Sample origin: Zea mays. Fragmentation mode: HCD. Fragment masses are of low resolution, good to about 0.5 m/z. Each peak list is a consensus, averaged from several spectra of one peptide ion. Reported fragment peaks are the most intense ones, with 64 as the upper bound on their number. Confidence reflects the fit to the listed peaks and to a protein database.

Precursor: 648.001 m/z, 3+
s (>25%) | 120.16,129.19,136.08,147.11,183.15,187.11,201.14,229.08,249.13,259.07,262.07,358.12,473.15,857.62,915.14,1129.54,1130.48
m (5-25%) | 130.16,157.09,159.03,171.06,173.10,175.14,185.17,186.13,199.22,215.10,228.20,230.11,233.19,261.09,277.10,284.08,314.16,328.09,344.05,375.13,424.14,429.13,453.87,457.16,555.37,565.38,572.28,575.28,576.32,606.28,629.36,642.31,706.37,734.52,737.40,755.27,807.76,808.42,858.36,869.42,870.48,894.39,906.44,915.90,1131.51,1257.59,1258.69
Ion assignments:
147.11: y1
262.07: y2
375.13: y3
575.28: y5
706.37: y6
869.42: y7
1129.54: y9
565.38: y9^2
1257.59: y10
629.36: y10^2
807.76: y13^2
857.62: y14^2
572.28: y14^3
915.14: y15^2
229.08: b2
328.09: b3
457.16: b4
358.12: y3-NH3
734.52: y12-H2O^2
201.14: a2
642.31: parent-H2O^3
136.08: immonium Y
870.48: y7 isotope
1130.48: y9 isotope
1258.69: y10 isotope
Interpretation: IDVEEVKPYYMSLIDK
Estimated confidence: near certain, 99%
Elemental formula: C89H140N18O28S
Calculated mass: 1940.9805 Da
Explained intensity: 48%
Order not fixed by the main ion series: E5-V6, P8-Y9, S12-L13